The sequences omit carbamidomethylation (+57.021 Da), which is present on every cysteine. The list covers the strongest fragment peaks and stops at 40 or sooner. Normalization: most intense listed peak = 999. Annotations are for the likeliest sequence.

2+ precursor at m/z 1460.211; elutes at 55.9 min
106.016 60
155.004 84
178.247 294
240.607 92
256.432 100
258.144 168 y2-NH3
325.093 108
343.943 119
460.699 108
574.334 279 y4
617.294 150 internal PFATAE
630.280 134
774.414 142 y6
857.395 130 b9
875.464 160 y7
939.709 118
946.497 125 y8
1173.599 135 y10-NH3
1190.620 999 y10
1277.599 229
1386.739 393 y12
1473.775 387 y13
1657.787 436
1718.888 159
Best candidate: IGEGDTGLNTGGMGSVSPVPFATAEWLQK [0.90]
Mods: none
Molecular formula: C128H199N33O43S
Calculated mass: 2918.4120 Da
Backbone bonds with an ion: 8 of 28
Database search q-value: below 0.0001
Protein: Phosphoribosylamine--glycine ligase (purD, A0A2M8M3E1)
Location: 221-249

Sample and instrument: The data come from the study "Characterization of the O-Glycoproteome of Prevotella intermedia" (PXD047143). Organism of origin: Prevotella intermedia ATCC 25611 = DSM 20706. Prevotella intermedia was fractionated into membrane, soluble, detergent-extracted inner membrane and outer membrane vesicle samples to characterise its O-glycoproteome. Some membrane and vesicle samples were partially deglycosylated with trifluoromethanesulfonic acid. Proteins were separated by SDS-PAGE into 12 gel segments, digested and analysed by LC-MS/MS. The sample: strain: ATCC 25611. Protease for the digest: trypsin. Spectra from Orbitrap Fusion Lumos.